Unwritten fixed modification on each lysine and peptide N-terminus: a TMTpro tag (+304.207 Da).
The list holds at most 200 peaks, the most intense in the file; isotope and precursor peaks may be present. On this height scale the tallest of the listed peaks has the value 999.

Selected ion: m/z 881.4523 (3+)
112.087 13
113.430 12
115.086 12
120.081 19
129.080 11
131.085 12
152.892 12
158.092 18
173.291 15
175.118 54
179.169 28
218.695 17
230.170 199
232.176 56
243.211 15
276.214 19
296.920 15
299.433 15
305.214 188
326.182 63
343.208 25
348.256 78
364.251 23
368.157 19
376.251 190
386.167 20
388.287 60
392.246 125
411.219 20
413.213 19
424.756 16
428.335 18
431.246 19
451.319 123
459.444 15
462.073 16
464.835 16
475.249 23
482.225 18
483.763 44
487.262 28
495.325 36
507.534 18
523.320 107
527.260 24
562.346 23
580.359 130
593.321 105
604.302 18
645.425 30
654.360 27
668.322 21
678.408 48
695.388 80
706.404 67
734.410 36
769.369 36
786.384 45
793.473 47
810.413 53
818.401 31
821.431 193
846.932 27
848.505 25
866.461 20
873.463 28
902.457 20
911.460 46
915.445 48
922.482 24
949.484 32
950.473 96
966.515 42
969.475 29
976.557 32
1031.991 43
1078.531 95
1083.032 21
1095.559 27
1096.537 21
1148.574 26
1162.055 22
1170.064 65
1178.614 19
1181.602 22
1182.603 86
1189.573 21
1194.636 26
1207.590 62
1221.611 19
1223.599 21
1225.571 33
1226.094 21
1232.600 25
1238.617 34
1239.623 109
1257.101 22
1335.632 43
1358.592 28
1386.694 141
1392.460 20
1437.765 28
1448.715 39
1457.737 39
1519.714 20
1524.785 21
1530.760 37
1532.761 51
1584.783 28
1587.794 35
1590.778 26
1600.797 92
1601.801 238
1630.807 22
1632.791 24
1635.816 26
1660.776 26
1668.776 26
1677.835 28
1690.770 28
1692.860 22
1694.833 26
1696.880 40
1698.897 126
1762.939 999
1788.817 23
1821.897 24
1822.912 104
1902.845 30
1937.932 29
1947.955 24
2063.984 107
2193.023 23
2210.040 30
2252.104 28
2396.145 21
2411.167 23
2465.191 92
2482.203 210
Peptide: SSNLDEQQELVERDDEK, 99%
Formula: C97[13C]14H182N26[15N]4O43
Explained intensity: 28%
Measured neutral mass: 2641.335 Da
Residues the ladder does not order: S2-N3, Q8-E9
Fragment assignments: 451.319 (y1) | 580.359 (y2) | 695.388 (y3) | 810.413 (y4) | 966.515 (y5) | 483.763 (y5 2+) | 1095.559 (y6) | 1194.636 (y7) | 654.360 (y8 2+) | 1692.860 (y11) | 846.932 (y11 2+) | 1821.897 (y12) | 911.460 (y12 2+) | 392.246 (b1) | 593.321 (b3) | 706.404 (b4) | 821.431 (b5) | 950.473 (b6) | 1078.531 (b7) | 1335.632 (b9) | 1448.715 (b10) | 1947.955 (b14) | 1031.991 (b15 2+) | 562.346 (y2-H2O) | 949.484 (y5-NH3) | 475.249 (y5-NH3 2+) | 902.457 (y12-H2O 2+) | 1189.573 (b8-NH3) | 1530.760 (b11-NH3) | 364.251 (a1) | 678.408 (a4) | 922.482 (a6) | 368.157 (internal EQQ-H2O) | 386.167 (internal EQQ) | 112.087 (imm(R-NH3)) | 305.214 (whole tag)

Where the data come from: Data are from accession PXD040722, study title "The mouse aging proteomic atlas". The sample is from Mus musculus. Recorded for this sample: strain: C57BL/6J; genotype: wild type; mixed in run: ages 6, 15, 24 and 30 months. The digestion used trypsin. The instrument was Orbitrap Fusion Lumos.